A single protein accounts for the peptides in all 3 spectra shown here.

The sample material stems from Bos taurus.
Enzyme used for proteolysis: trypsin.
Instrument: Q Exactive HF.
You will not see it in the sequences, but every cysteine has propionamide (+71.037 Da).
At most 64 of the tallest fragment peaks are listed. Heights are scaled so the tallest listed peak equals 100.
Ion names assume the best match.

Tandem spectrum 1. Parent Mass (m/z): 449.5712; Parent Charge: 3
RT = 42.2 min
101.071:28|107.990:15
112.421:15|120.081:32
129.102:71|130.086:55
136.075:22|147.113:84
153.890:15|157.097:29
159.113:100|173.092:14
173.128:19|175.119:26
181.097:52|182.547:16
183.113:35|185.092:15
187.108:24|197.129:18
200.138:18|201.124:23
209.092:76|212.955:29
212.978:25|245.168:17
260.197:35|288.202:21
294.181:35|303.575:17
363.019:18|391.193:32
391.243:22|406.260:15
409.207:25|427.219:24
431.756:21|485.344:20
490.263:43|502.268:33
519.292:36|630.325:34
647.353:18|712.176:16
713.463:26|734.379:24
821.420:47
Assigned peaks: 147.113 is y1 +K | 260.197 is y2 +L | 519.292 is y4 +QM | 647.353 is y5 +Q | 734.379 is y6 +S | 821.420 is y7 +S | 427.219 is b4 | 129.102 is y1-H2O | 130.086 is y1-NH3 | 502.268 is y4-NH3 | 630.325 is y5-NH3 | 209.092 is b2-H2O | 409.207 is b4-H2O | 101.071 is Q immonium
Hits:
- EPISVSSQQMLK, 99%

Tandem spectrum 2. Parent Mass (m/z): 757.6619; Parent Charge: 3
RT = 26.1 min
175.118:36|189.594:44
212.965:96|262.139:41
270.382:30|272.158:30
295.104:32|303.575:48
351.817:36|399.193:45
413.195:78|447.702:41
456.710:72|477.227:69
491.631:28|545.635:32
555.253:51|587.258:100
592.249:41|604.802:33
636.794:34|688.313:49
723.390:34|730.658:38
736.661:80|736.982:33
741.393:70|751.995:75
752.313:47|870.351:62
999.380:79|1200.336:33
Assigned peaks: 262.139 is y2 +DK | 477.227 is y4 +SQ | 592.249 is y5 +D | 870.351 is y7 +YD | 999.380 is y8 +E | 688.313 is b6 | 413.195 is b7++ +H | 456.710 is b8++ +S | 587.258 is b10++ +FN | 636.794 is b11++ +V | 447.702 is b8-H2O++ | 751.995 is precursor-NH3+++
Hits:
- RM(+15.99)VNNGHSFNVEYDDSQDK, 99%

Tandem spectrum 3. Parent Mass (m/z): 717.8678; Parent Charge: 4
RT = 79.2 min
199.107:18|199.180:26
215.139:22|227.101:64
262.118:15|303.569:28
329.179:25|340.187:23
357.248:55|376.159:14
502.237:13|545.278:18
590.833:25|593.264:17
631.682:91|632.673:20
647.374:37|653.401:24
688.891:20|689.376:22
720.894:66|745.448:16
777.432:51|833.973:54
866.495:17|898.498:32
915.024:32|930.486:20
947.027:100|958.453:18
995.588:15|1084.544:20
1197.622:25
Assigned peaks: 357.248 is y3 +PLK | 653.401 is y6 +PAQ | 995.588 is y8 +WR | 590.833 is y10++ +AN | 647.374 is y11++ +L | 720.894 is y12++ +M(+15.99) | 777.432 is y13++ +L | 833.973 is y14++ +L | 898.498 is y15++ +E | 947.027 is y16++ +P | 631.682 is y16+++ | 215.139 is b2 +TL | 329.179 is b3 +N | 688.891 is y12-CH4SO++ | 866.495 is y15-CH4SO++ | 915.024 is y16-CH4SO++ | 199.107 is internal-EP-CO | 227.101 is internal-EP | 262.118 is internal-NF | 340.187 is internal-PEL | 376.159 is internal-NFN
Hits:
- TLNFNAEGEPELLM(+15.99)LANWRPAQPLK, 90%

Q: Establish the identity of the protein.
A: Carbonic anhydrase 2 (CA2, P00921).

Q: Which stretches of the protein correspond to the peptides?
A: RMVNNGHSFNVEYDDSQDK (58-76), EPISVSSQQMLK (213-224), TLNFNAEGEPELLMLANWRPAQPLK (227-251).

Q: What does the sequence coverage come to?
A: 56 of 260 amino acid residues (22%).